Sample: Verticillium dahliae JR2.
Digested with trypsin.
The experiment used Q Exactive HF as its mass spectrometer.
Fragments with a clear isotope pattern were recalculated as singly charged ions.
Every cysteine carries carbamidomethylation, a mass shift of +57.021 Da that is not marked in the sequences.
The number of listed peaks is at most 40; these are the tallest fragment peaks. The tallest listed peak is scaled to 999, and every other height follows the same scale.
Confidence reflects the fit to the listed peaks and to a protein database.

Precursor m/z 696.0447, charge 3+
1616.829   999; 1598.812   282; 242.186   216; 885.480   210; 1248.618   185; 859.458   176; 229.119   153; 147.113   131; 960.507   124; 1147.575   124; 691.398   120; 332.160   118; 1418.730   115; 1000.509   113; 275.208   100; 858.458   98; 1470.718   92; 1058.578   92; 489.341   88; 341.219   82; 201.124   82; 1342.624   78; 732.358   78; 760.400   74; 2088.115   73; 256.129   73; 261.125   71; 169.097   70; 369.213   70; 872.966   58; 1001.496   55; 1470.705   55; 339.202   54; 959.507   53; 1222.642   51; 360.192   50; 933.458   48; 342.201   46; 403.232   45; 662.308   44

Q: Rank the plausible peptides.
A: LDLKPTGLTFDGHSDTLKK
Reliability: near certain, 99%
Other possibilities: none

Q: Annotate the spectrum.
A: 147.113 is y1 | 201.124 is a2 | 229.119 is b2 | 242.186 is int LK | 256.129 is int PTG | 275.208 is y2 | 342.201 is b3 | 369.213 is int PTGL | 489.341 is y4 | 691.398 is y6 | 872.966 is y16²⁺ | 885.480 is y8 | 1000.509 is y9 | 1147.575 is y10 | 1248.618 is y11 | 1418.730 is y13 | 1598.812 is y15-H2O | 1616.829 is y15

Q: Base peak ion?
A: m/z 1616.829 = y15; the last 15 residues (PTGLTFDGHSDTLKK), charge 1+.

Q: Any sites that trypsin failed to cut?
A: It contains 1, located after K18.